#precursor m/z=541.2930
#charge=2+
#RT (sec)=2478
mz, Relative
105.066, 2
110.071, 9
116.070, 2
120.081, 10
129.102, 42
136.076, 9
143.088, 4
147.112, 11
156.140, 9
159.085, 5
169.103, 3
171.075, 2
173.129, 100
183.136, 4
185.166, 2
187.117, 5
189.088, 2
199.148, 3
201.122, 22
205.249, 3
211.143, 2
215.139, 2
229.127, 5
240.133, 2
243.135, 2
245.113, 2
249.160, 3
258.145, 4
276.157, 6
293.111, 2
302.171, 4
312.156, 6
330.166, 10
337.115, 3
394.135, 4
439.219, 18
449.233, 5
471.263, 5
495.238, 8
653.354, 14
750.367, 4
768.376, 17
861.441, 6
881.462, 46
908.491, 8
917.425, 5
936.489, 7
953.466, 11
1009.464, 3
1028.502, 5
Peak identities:
mz,ion
147.11,y(1)
276.16,y(2)
439.22,y(3)
653.35,y(5)
768.38,y(6)
881.46,y(7)
201.12,b(2)
129.10,y(1)-18
258.15,y(2)-18
750.37,y(6)-18
173.13,a(2)
215.14,TI internal
293.11,YE internal
312.16,LDT-18 internal
330.17,LDT internal
136.08,imm Y
Possible sequences:
1. SILDTIYEK (99%)
Elemental formula: C49H80N10O17; Calculated mass: 1080.5703 Da; Mass error: +1.1 ppm; Matched intensity: 67%; Bonds covered: 6 of 8; Observed mass: 1080.571 Da; Residues whose order the peaks leave open: S1-I2, T5-I6

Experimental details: Cleaved with trypsin.